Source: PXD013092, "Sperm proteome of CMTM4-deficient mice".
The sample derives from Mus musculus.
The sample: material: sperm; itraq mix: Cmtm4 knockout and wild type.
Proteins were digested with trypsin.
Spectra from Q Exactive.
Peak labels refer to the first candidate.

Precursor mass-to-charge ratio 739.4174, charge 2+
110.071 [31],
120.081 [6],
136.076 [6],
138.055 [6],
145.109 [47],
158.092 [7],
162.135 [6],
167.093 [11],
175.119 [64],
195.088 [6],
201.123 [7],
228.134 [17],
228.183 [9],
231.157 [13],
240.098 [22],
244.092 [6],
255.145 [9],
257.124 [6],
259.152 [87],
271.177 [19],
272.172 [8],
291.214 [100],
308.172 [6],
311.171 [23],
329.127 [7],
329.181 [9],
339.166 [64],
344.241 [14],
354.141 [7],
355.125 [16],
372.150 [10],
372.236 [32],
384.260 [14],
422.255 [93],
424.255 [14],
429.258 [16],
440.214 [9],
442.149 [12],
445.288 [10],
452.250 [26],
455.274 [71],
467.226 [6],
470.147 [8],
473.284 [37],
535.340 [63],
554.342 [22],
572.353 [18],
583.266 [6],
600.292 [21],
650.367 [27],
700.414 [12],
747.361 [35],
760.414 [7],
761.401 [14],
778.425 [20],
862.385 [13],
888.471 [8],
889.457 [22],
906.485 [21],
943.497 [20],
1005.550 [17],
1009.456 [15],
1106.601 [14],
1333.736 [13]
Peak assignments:
| m/z | ion |
|---|---|
| 291.21 | y1 +K[iTRAQ4plex] |
| 422.26 | y2 +M |
| 535.34 | y3 +I |
| 650.37 | y4 +D |
| 778.43 | y5 +Q |
| 906.49 | y6 +Q |
| 1005.55 | y7 +V |
| 1106.60 | y8 +T |
| 259.15 | b1 +[iTRAQ4plex]-N |
| 372.24 | b2 +L |
| 473.28 | b3 +T |
| 572.35 | b4 +V |
| 700.41 | b5 +Q |
| 943.50 | b7 +QD |
| 760.41 | y5-H2O |
| 761.40 | y5-NH3 |
| 888.47 | y6-H2O |
| 889.46 | y6-NH3 |
| 455.27 | b3-H2O |
| 554.34 | b4-H2O |
| 231.16 | a1 |
| 344.24 | a2 |
| 445.29 | a3 |
| 201.12 | int. TV |
| 228.13 | int. VQ |
| 244.09 | int. QD |
| 257.12 | int. QQ |
| 311.17 | int. TVQ-H2O |
| 329.18 | int. TVQ |
| 372.15 | int. QQD |
| 145.11 | cleaved tag |
Suggested sequence: [iTRAQ4plex]-NLTVQQDIMK[iTRAQ4plex]
Estimated probability: 99%
PTMs: an iTRAQ 4-plex tag on the N-terminus and an iTRAQ 4-plex tag on K10 | Molecular formula: C58[13C]6H112N16[15N]2O19S | Monoisotopic mass: 1476.8214 Da | Precursor mass error: -0.8 ppm | Explained intensity: 63% | Backbone bonds with an ion: 9 of 9 | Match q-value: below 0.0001 | Protein match: Hydroxyacylglutathione hydrolase, mitochondrial (Hagh, Q99KB8) | Location: 42-51 | Order not fixed by the main ion series: none